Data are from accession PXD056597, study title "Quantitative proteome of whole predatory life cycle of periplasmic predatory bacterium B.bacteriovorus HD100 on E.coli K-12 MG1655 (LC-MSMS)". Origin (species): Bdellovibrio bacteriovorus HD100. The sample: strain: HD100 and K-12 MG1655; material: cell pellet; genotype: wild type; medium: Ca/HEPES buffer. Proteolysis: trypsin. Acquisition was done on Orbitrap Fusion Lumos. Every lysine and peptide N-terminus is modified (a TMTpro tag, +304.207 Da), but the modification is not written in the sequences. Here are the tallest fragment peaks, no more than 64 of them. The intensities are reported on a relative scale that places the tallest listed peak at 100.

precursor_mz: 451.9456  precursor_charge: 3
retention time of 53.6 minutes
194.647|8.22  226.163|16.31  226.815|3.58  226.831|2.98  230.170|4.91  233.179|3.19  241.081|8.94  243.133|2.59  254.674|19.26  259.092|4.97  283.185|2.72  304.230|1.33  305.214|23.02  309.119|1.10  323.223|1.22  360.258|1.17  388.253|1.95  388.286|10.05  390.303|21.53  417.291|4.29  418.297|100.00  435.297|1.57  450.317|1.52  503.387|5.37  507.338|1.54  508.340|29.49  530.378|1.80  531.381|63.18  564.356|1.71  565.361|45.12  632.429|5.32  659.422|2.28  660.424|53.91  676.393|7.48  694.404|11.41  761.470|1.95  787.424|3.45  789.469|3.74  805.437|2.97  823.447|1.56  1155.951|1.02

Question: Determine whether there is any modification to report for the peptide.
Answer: Negative.

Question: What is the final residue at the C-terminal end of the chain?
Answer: Lysine (K).

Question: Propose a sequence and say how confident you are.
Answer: IIEEGGK
Estimated confidence: very strong

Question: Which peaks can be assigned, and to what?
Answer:
- 226.163: y1 2+
- 508.340: y2
- 254.674: y2 2+
- 565.361: y3
- 283.185: y3 2+
- 694.404: y4
- 823.447: y5
- 418.297: b1
- 531.381: b2
- 660.424: b3
- 789.469: b4
- 676.393: y4-H2O
- 805.437: y5-H2O
- 390.303: a1
- 503.387: a2
- 632.429: a3
- 761.470: a4
- 241.081: int(EE-H2O)
- 243.133: int(IE)
- 259.092: int(EE)
- 305.214: cleaved tag